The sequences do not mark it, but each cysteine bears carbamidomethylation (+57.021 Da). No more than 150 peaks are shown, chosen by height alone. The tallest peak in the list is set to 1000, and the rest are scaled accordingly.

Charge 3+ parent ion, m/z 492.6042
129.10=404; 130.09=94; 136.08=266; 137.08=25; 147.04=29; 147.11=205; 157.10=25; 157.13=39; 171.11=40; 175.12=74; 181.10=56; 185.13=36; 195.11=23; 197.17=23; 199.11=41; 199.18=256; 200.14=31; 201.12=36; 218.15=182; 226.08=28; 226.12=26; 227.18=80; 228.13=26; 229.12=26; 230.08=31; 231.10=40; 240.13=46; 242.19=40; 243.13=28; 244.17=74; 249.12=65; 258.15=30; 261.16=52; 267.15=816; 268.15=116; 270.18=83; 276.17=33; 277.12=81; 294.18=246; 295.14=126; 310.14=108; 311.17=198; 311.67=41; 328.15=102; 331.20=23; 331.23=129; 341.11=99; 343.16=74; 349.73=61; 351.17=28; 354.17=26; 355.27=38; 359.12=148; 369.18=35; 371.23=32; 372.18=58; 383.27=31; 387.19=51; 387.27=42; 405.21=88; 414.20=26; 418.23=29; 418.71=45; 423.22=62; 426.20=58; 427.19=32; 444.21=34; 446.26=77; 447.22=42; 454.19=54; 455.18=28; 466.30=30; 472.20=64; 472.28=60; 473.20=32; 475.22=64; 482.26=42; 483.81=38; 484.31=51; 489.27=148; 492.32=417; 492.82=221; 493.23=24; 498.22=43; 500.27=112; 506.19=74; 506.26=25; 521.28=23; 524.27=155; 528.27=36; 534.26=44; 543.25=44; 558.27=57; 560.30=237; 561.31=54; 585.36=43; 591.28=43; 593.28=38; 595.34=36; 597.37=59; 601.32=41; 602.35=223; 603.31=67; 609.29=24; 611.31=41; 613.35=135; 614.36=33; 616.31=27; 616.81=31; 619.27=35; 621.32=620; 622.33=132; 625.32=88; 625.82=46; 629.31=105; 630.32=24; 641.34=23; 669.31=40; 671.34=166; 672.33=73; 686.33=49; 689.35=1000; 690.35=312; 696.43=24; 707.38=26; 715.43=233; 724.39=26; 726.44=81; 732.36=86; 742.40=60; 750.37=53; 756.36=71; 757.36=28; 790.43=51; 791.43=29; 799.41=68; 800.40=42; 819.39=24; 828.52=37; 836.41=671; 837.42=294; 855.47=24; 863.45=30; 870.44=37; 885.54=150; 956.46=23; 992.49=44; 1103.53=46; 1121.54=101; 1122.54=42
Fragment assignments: y1+ +K (147.11) | y2+ +F (294.18) | y3+ +E (423.22) | y4+ +T (524.27) | y5+ +P (621.32) | y5++ (311.17) | y6+ +E (750.37) | y7+ +L (863.45) | y8+ +E (992.49) | y9+ +E (1121.54) | y10++ +K (625.32) | b2+ +LI (227.18) | b3+ +K (355.27) | b4+ +E (484.31) | b5+ +E (613.35) | b6+ +L (726.44) | y1-H2O+ (129.10) | y1-NH3+ (130.09) | y2-H2O+ (276.17) | y3-H2O+ (405.21) | y4-H2O+ (506.26) | y5-H2O+ (603.31) | y6-H2O+ (732.36) | y9-H2O+ (1103.53) | y10-H2O++ (616.31) | b4-H2O+ (466.30) | b5-H2O+ (595.34) | a2+ (199.18) | a5+ (585.36) | int. EPT-H2O (310.14) | int. EPT (328.15) | int. KEE-H2O (369.18) | int. IKE (371.23) | int. KEE (387.19) | int. PTEF (475.22) | int. IKEE (500.27) | y5++ iso1 (311.67) | b5+ iso1 (614.36) | y10-H2O++ iso1 (616.81) | y5+ iso1 (622.33) | y10++ iso1 (625.82) | y9+ iso1 (1122.54)
Peptide: LIKEELEPTEFK
Estimated probability: 99%
Modified residues: none
Monoisotopic mass: 1474.7919 Da
Precursor mass error: -0.8 ppm
Share of listed intensity explained: 31%
Bonds covered: 10 of 11
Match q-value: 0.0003
Observed mass: 1474.791 Da
Apparently also in the isolation window: LALQYGYR, 2+, precursor 492.27. Ions: y1+ (175.12) | b2+ (185.13) | y4+ (558.27) | y5+ (686.33) | y6+ (799.41) | y7+ (870.44)

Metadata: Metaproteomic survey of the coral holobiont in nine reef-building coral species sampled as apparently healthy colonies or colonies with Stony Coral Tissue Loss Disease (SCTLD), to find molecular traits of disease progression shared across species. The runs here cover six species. Sample conditions: organism: Dichocoenia stokesii; material: coral nubbin (tissue with skeleton). Protease: trypsin. Instrument = Orbitrap Fusion Lumos.